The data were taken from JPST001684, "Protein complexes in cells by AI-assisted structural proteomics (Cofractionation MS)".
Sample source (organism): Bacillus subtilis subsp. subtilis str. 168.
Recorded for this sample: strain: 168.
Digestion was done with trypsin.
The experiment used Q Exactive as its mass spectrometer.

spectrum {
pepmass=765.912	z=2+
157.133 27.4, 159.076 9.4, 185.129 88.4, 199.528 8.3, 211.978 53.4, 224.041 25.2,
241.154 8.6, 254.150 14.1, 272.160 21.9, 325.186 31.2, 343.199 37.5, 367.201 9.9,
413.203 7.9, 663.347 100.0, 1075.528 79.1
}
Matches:
#1 IALGTPESVPAGAYGK 0.90
PTMs: none
Chemical formula: C69H111N17O22
Explained intensity: 82%
Backbone bonds with an ion: 4 of 15
Organism: Bacillus subtilis
Observed mass: 1529.809 Da
Annotated peaks: a2 (157.133); internal GT (159.076); b2 (185.129); internal LGT-H2O (254.150); internal LGT (272.160); internal VPAG (325.186); internal ALGT (343.199); y3 (367.201); internal PESV (413.203); y7 (663.347); y11 (1075.528)